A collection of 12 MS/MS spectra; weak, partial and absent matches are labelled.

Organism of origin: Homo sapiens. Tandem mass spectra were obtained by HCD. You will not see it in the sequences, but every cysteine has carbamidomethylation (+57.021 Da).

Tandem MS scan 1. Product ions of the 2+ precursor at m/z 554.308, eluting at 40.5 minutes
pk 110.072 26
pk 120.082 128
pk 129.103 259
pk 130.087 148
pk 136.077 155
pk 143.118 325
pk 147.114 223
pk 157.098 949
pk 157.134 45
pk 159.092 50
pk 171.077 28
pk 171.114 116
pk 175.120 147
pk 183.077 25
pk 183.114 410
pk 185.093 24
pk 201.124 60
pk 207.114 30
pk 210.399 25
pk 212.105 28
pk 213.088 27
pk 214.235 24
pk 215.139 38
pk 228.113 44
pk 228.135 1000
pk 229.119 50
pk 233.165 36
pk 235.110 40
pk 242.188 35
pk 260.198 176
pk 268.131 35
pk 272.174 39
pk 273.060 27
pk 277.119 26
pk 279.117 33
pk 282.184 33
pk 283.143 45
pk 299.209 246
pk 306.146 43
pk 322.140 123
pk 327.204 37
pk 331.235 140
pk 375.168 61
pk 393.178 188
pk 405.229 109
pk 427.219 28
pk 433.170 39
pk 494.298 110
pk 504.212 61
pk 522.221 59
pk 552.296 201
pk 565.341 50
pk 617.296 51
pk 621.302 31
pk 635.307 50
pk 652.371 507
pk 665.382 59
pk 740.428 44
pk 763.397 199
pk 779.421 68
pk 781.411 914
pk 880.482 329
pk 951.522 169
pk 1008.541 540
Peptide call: VGAVESAYAIK
Chance of being right: 0.99
Other candidates: none
Molecular formula: C50H82N12O16; Order not shown by the fragments: none
Peaks accounted for:
mz,ion
147.114,y1
260.198,y2
331.235,y3
494.298,y4
565.341,y5
652.371,y6
781.411,y7
880.482,y8
951.522,y9
1008.541,y10
157.098,b2
228.135,b3
327.204,b4
130.087,y1-NH3
242.188,y2-H2O
763.397,y7-H2O
129.103,a2
299.209,a4
143.118,internal AV-CO
171.114,internal AV
201.124,internal VE-CO
207.114,internal AY-CO
229.119,internal VE
235.110,internal AY
306.146,internal AYA
322.140,internal SAY
393.178,internal SAYA
136.077,immonium Y

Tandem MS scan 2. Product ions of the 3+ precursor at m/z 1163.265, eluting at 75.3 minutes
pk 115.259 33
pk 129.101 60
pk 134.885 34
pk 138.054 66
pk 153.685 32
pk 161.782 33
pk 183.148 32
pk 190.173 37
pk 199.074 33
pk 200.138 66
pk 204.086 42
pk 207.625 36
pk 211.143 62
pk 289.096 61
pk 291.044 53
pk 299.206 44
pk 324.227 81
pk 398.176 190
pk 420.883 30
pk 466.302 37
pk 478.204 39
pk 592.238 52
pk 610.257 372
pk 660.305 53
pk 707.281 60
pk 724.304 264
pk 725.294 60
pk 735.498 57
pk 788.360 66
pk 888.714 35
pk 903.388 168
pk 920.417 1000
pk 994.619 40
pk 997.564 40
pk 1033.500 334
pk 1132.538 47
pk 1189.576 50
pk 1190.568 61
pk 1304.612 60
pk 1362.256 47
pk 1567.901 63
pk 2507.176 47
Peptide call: AKVPIIITSASVDSAICQLSEDGVLPVNPDHQN
Chance of being right: 0.90
Other candidates: none
Molecular formula: C150H247N41O52S; Order not shown by the fragments: A1-K2, P4-I7, T8-A10, S11-E21, G23-V24, P26-V27, P29-D30, H31-N33
Peaks accounted for:
mz,ion
398.176,y3
610.257,y5
724.304,y6
920.417,y8
1033.500,y9
1189.576,y11
1304.612,y12
200.138,b2
299.206,b3
735.498,b7
994.619,b10
592.238,y5-H2O
707.281,y6-NH3
903.388,y8-NH3
183.148,internal PI-CO
211.143,internal PI
289.096,internal CQ
324.227,internal PII
478.204,internal PDHQ
660.305,internal PVNPDH

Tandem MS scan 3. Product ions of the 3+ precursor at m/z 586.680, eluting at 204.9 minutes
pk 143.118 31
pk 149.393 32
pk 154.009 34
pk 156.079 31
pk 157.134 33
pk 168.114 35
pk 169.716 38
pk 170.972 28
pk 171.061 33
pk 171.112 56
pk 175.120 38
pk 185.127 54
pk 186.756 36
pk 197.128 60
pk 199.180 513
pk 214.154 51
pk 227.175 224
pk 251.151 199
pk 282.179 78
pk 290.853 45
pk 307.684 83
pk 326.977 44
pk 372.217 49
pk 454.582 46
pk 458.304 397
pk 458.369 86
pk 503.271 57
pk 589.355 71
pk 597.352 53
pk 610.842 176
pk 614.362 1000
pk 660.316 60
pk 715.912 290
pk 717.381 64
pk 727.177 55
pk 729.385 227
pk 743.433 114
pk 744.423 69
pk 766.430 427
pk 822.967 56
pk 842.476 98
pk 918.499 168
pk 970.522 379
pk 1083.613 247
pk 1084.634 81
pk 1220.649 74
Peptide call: LLTPLHLQIDPTIQR
Chance of being right: 0.99
Other candidates: none
Molecular formula: C80H136N22O22; Order not shown by the fragments: P4-L5, P11-Q14
Peaks accounted for:
mz,ion
175.120,y1
614.362,y5
307.684,y5^2
729.385,y6
842.476,y7
970.522,y8
1083.613,y9
610.842,y10^2
715.912,y12^2
766.430,y13^2
822.967,y14^2
227.175,b2
199.180,a2
251.151,internal LH

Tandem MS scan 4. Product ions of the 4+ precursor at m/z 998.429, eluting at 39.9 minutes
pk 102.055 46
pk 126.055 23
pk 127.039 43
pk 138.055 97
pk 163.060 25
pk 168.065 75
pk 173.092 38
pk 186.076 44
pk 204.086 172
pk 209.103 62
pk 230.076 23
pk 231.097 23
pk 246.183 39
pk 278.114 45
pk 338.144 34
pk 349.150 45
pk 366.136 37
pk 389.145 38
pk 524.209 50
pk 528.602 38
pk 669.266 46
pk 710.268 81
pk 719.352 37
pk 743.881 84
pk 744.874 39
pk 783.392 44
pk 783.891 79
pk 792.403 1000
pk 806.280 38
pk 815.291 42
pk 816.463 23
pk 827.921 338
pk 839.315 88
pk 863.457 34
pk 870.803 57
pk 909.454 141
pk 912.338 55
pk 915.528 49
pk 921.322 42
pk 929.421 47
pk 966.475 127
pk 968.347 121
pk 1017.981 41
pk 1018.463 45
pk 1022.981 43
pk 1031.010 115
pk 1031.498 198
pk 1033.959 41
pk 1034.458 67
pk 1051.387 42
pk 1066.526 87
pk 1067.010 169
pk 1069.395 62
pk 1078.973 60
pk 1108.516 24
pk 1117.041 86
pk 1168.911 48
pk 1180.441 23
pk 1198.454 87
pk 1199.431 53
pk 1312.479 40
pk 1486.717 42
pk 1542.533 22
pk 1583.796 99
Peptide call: AHEGEGEEETENN[Deamidated]DSETAENYAPPETEDVSNRNVVK
Chance of being right: 0.75
Other candidates: AHEGEGEEETEN[Deamidated]NDSETAENYAPPETEDVSNRNVVK (0.25)
Positional isomers that this scan does not fully resolve.
Peaks accounted for, taking the likeliest candidate:
mz,ion
246.183,y2
816.463,y7
915.528,y8
743.881,y13^2
1583.796,y14
792.403,y14^2
528.602,y14^3
827.921,y15^2
909.454,y16^2
966.475,y17^2
1031.010,y18^2
1066.526,y19^2
1117.041,y20^2
209.103,b2
338.144,b3
524.209,b5
710.268,b7
839.315,b8
968.347,b9
1069.395,b10
1198.454,b11
1312.479,b12
1542.533,b14
815.291,b15^2
1168.911,b21^2
783.392,y14-H2O^2
783.891,y14-NH3^2
1108.516,y20-NH3^2
1051.387,b10-H2O
1180.441,b11-H2O
806.280,b15-H2O^2
870.803,b16-H2O^2
921.322,b17-H2O^2
173.092,internal TA
230.076,internal NN[Deamidated]
231.097,internal ET
278.114,internal NY
349.150,internal NYA
102.055,immonium E

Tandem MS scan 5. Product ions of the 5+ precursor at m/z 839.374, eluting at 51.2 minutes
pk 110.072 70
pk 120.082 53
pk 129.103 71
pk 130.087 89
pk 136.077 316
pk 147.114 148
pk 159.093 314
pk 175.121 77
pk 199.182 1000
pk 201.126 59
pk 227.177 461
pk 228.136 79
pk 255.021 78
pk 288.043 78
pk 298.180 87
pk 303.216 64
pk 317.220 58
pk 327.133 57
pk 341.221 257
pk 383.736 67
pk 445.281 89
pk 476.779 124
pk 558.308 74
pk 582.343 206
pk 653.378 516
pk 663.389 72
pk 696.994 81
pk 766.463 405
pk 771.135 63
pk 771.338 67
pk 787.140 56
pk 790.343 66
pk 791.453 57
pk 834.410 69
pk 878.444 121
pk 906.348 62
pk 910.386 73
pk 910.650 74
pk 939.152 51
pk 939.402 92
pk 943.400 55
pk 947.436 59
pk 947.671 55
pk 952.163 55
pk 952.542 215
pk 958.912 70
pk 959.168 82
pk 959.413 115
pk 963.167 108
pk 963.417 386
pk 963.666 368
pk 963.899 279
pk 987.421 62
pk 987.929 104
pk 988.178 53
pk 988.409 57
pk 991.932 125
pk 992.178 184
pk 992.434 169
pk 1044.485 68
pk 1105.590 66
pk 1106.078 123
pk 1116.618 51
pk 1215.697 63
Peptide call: TGSNCRLINPDGSESGCGGWGHMMGDEGSAYWIAHQAVK
Chance of being right: 0.90
Other candidates: none
Molecular formula: C175H262N54O59S4; Order not shown by the fragments: T1-W20, G21-H22, M23-A30, A37-V38
Peaks accounted for:
mz,ion
147.114,y1
317.220,y3
445.281,y4
582.343,y5
653.378,y6
766.463,y7
383.736,y7^2
952.542,y8
476.779,y8^2
558.308,y9^2
947.436,y17^2
1044.485,y19^2
129.103,y1-H2O
130.087,y1-NH3
327.133,internal NPD
341.221,internal LIN
110.072,immonium H
136.077,immonium Y
159.093,immonium W

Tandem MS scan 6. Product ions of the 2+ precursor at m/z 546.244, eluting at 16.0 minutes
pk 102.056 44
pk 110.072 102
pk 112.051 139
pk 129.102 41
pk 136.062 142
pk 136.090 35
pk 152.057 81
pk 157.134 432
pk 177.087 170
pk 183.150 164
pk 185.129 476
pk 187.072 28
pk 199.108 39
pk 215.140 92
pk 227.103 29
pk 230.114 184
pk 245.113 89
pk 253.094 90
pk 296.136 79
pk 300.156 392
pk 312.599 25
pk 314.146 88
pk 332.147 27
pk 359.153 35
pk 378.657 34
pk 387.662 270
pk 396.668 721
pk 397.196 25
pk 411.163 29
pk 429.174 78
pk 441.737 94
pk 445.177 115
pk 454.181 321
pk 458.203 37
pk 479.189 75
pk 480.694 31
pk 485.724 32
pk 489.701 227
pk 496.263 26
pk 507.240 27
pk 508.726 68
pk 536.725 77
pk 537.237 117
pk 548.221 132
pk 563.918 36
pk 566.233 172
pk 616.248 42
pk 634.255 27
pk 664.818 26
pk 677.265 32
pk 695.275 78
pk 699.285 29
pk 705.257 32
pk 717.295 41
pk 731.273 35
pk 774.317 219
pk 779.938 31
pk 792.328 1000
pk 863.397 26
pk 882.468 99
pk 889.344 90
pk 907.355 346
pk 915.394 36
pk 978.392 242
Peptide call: IADPEHDHTG
Chance of being right: 0.99
Other candidates: none
Molecular formula: C45H66N14O18; Order not shown by the fragments: none
Peaks accounted for:
mz,ion
177.087,y2
314.146,y3
429.174,y4
566.233,y5
695.275,y6
792.328,y7
396.668,y7^2
907.355,y8
454.181,y8^2
978.392,y9
489.701,y9^2
185.129,b2
300.156,b3
915.394,b8
458.203,b8^2
508.726,b9^2
296.136,y3-H2O
411.163,y4-H2O
548.221,y5-H2O
677.265,y6-H2O
774.317,y7-H2O
387.662,y7-H2O^2
889.344,y8-H2O
445.177,y8-H2O^2
480.694,y9-H2O^2
157.134,a2
537.237,prec-H2O^2
187.072,internal AD
199.108,internal PE-CO
227.103,internal PE
253.094,internal HD
479.189,internal DPEH
616.248,internal PEHDH
717.295,internal PEHDHT
102.056,immonium E
110.072,immonium H

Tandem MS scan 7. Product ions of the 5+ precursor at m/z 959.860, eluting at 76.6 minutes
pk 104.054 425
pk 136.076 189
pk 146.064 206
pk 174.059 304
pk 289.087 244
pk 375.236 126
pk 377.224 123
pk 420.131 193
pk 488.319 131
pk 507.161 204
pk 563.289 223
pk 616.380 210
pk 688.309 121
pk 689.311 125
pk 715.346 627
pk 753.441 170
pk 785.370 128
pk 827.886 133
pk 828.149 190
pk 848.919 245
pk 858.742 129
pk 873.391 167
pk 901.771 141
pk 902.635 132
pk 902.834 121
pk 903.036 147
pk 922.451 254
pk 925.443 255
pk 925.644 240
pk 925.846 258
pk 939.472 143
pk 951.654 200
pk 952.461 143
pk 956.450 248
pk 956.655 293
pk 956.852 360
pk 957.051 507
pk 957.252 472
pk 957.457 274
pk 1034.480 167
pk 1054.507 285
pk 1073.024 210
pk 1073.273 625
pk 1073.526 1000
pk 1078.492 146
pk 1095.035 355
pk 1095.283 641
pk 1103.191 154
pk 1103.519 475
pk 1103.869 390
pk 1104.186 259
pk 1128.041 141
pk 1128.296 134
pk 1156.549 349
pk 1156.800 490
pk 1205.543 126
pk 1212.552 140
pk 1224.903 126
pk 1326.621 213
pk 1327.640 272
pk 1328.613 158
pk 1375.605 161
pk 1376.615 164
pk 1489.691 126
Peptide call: [Acetyl]-MDMSPLRPQNYLFGCELKADKDYHFKVDNDENEHQLSLR
Chance of being right: 0.90
Other candidates: none
Molecular formula: C208H316N58O67S3; Order not shown by the fragments: P5-R7, P8-N10, F13-D22, Y23-H24, K26-D30, E31-E33, S37-R39
Peaks accounted for:
mz,ion
375.236,y3
488.319,y4
616.380,y5
753.441,y6
377.224,y6^2
563.289,y9^2
848.919,y14^2
922.451,y15^2
715.346,y17^3
1103.191,y27^3
174.059,b1
289.087,b2
420.131,b3
507.161,b4
873.391,b7
1212.552,b10
1375.605,b11
688.309,b11^2
1326.621,b22^2
1103.519,b18-NH3^2
146.064,a1
956.450,prec-NH3^5
104.054,immonium M
136.076,immonium Y
956.655,prec-NH3^5 13C
956.852,prec-NH3^5 13C2
957.051,prec-NH3^5 13C3
1376.615,b11 13C

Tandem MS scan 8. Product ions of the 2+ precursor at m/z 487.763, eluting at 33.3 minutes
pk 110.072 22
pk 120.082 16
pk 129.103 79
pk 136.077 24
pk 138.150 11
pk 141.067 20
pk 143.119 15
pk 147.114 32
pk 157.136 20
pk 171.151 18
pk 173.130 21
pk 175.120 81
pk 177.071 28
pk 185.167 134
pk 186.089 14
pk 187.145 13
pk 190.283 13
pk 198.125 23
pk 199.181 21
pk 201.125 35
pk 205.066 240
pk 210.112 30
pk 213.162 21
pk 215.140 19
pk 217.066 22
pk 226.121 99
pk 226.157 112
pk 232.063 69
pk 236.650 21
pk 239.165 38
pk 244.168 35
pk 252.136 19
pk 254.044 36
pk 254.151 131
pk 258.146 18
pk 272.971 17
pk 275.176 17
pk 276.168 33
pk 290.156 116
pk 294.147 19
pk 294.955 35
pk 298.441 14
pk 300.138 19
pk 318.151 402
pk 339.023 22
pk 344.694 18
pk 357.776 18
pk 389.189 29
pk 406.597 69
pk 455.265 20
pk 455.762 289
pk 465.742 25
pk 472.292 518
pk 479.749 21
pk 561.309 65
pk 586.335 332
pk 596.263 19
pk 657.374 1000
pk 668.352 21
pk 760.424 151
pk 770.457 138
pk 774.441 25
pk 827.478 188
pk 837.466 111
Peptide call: M[Oxidation]GIANPVTR
Chance of being right: 0.99
Other candidates: none
Molecular formula: C40H71N13O13S; Order not shown by the fragments: P6-V7
Peaks accounted for:
mz,ion
175.120,y1
276.168,y2
472.292,y4
236.650,y4^2
586.335,y5
657.374,y6
770.457,y7
827.478,y8
205.066,b2
318.151,b3
389.189,b4
455.265,y4-NH3
141.067,b2-CH4SO
254.151,b3-CH4SO
300.138,b3-H2O
177.071,a2
290.156,a3
455.762,prec-CH4SO^2
173.130,internal VT-CO
186.089,internal AN
201.125,internal VT

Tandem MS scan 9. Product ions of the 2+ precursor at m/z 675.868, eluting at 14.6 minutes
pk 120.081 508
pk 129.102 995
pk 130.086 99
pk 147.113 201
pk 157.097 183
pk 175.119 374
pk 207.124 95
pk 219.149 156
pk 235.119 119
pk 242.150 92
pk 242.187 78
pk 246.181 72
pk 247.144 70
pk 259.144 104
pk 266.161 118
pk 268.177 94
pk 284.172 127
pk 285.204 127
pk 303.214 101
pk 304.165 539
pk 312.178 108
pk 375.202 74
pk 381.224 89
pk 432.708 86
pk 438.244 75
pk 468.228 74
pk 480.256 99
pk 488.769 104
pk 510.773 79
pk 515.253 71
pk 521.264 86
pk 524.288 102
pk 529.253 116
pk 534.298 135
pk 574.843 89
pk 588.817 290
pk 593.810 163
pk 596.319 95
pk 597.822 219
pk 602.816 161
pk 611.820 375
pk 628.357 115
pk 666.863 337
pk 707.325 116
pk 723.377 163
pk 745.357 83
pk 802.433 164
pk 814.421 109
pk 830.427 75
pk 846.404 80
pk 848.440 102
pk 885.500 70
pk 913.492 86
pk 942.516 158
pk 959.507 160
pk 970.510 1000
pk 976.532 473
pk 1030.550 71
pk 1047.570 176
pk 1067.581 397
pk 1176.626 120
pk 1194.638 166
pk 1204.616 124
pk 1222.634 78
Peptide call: GVFAPRPSTGPHK
Chance of being right: 0.99
Other candidates: none
Molecular formula: C61H95N19O16; Order not shown by the fragments: G1-V2, P5-R6, P7-T9
Peaks accounted for:
mz,ion
147.113,y1
284.172,y2
381.224,y3
438.244,y4
723.377,y7
976.532,y9
488.769,y9^2
1047.570,y10
524.288,y10^2
1194.638,y11
597.822,y11^2
157.097,b2
304.165,b3
375.202,b4
628.357,b6
913.492,b9
970.510,b10
1204.616,b12
602.816,b12^2
130.086,y1-NH3
266.161,y2-H2O
959.507,y9-NH3
480.256,y9-NH3^2
1030.550,y10-NH3
1176.626,y11-H2O
588.817,y11-H2O^2
593.810,b12-H2O^2
129.102,a2
885.500,a9
942.516,a10
666.863,prec-H2O^2
207.124,internal PH-CO
219.149,internal VF-CO
235.119,internal PH
247.144,internal VF
596.319,internal PRPSTG
120.081,immonium F

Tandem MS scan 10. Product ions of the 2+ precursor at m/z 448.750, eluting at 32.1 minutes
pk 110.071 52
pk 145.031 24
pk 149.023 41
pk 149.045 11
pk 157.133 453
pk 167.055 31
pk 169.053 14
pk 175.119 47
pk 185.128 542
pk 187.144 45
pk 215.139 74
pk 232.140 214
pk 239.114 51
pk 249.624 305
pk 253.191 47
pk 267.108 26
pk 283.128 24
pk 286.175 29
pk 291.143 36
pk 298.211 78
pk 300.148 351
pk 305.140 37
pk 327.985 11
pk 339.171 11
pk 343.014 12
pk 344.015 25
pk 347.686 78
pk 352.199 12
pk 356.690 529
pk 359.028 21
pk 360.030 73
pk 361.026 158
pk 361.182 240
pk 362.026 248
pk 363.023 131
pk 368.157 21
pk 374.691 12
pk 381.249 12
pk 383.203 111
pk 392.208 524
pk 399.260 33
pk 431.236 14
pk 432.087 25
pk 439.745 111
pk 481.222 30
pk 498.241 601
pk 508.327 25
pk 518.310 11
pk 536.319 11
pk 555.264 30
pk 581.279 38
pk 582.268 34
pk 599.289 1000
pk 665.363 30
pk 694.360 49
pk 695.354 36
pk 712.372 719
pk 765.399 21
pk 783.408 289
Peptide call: LALTHEGR
Chance of being right: 0.99
Other candidates: none
Molecular formula: C38H65N13O12; Order not shown by the fragments: none
Peaks accounted for:
mz,ion
175.119,y1
232.140,y2
361.182,y3
498.241,y4
249.624,y4^2
599.289,y5
300.148,y5^2
712.372,y6
356.690,y6^2
783.408,y7
392.208,y7^2
185.128,b2
298.211,b3
399.260,b4
536.319,b5
665.363,b6
581.279,y5-H2O
582.268,y5-NH3
291.143,y5-H2O^2
694.360,y6-H2O
347.686,y6-H2O^2
765.399,y7-H2O
383.203,y7-H2O^2
381.249,b4-H2O
518.310,b5-H2O
157.133,a2
508.327,a5
439.745,prec-H2O^2
187.144,internal LT-CO
215.139,internal LT
239.114,internal TH
267.108,internal HE
286.175,internal ALT
352.199,internal LTH
368.157,internal THE
110.071,immonium H

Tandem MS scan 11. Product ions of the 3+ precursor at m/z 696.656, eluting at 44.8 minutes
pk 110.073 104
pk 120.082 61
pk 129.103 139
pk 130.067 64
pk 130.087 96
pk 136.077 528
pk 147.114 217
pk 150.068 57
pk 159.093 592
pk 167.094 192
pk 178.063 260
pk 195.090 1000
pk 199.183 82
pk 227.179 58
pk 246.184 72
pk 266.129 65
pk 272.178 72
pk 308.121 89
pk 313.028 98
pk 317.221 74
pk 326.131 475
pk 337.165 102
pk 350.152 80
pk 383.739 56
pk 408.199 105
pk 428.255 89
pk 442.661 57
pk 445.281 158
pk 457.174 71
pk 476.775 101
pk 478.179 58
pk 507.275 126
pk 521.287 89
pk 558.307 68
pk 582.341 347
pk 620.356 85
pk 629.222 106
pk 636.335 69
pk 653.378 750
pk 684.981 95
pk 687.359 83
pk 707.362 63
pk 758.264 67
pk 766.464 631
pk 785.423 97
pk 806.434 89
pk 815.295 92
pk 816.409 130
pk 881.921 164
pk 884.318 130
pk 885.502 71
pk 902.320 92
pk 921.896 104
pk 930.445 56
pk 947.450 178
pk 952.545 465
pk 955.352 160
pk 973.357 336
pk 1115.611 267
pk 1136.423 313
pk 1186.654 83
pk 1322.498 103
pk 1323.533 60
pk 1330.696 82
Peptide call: GHMMGDEGSAYWIAHQAVK
Chance of being right: 0.99
Other candidates: none
Molecular formula: C91H134N26O27S2; Order not shown by the fragments: G1-H2, G5-D6
Peaks accounted for:
mz,ion
147.114,y1
246.184,y2
317.221,y3
445.281,y4
582.341,y5
653.378,y6
766.464,y7
383.739,y7^2
952.545,y8
476.775,y8^2
1115.611,y9
558.307,y9^2
1186.654,y10
1330.696,y12
816.409,y15^2
881.921,y16^2
947.450,y17^2
195.090,b2
326.131,b3
457.174,b4
629.222,b6
758.264,b7
815.295,b8
902.320,b9
973.357,b10
1136.423,b11
1322.498,b12
921.896,b17^2
129.103,y1-H2O
130.087,y1-NH3
428.255,y4-NH3
308.121,b3-H2O
884.318,b9-H2O
442.661,b9-H2O^2
955.352,b10-H2O
478.179,b10-H2O^2
167.094,a2
266.129,internal HQ
337.165,internal AHQ
350.152,internal YW
408.199,internal AHQA
110.073,immonium H
136.077,immonium Y
159.093,immonium W

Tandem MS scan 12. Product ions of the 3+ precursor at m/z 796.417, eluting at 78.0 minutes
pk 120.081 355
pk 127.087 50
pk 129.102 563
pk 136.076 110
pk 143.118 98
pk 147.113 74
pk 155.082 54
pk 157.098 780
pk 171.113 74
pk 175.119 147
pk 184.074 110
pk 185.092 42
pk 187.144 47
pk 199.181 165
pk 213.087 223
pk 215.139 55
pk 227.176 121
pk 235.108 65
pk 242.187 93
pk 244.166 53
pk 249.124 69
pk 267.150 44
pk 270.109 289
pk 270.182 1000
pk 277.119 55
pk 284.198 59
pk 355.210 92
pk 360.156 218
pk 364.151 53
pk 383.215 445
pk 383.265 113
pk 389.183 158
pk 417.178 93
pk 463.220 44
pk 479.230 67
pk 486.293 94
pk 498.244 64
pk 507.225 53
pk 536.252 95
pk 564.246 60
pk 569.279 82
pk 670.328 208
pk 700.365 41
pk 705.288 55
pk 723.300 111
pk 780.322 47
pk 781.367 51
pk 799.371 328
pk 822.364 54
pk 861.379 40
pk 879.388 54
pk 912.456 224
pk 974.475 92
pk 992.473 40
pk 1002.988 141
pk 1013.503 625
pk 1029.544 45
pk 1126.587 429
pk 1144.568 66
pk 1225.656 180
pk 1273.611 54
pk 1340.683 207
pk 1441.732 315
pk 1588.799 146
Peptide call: [Carbamyl]-LLLGPDFFTDVITIETADHAR
Chance of being right: 0.99
Other candidates: none
Molecular formula: C108H167N27O34; Order not shown by the fragments: P5-F7, H19-A20
Peaks accounted for:
mz,ion
175.119,y1
383.215,y3
498.244,y4
569.279,y5
670.328,y6
799.371,y7
912.456,y8
1013.503,y9
1126.587,y10
1225.656,y11
1340.683,y12
1441.732,y13
1588.799,y14
974.475,y17^2
1002.988,y18^2
157.098,b1
270.182,b2
383.265,b3
781.367,y7-H2O
1029.544,b9-H2O
1144.568,b10-H2O
129.102,a1
242.187,a2
127.087,internal GP-CO
143.118,internal LG-CO
155.082,internal GP
171.113,internal LG
185.092,internal PD-CO
187.144,internal IT-CO
199.181,internal LL-CO
213.087,internal PD
215.139,internal IT
227.176,internal LL
249.124,internal FT
270.109,internal GPD
284.198,internal LLG
360.156,internal PDF
364.151,internal FTD
417.178,internal GPDF
463.220,internal FTDV
507.225,internal PDFF
723.300,internal PDFFTD
120.081,immonium F